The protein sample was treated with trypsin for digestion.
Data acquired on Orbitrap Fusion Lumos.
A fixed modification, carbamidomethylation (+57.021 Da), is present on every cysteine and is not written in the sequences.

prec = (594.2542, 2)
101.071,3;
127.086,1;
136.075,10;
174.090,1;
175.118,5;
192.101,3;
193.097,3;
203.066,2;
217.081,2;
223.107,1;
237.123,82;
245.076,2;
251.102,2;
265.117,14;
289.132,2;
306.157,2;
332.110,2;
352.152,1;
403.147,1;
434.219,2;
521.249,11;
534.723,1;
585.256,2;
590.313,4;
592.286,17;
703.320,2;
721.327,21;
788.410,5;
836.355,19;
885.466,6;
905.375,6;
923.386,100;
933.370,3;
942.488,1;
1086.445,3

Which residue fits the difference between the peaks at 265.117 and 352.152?
Taking the difference yields 87.035, in agreement with serine (S), residue mass 87.032.

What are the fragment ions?
  175.12 y1 +R
  306.16 y2 +M
  434.22 y3 +Q
  521.25 y4 +S
  592.29 y5 +A
  721.33 y6 +E
  836.36 y7 +D
  923.39 y8 +S
  1086.45 y9 +Y
  265.12 b2 +TY
  352.15 b3 +S
  289.13 y2-17
  703.32 y6-18
  905.38 y8-18
  534.72 y9-18(2+)
  237.12 a2
  203.07 int SD
  217.08 int DE-28
  223.11 int YS-28
  245.08 int DE
  251.10 int YS
  332.11 int SDE
  403.15 int SDEA
  101.07 Imm-Q
  136.08 Imm-Y

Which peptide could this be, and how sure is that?
TYSDEASQMR [very high, 99%]

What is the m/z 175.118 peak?
m/z 175.118 corresponds to y1, i.e. the last residue (R), charge 1+.

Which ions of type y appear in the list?
y1, y2, y3, y4, y5, y6, y7, y8 and y9.

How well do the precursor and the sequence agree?
That is an error of +1.2 ppm, since the calculated m/z is 594.2535.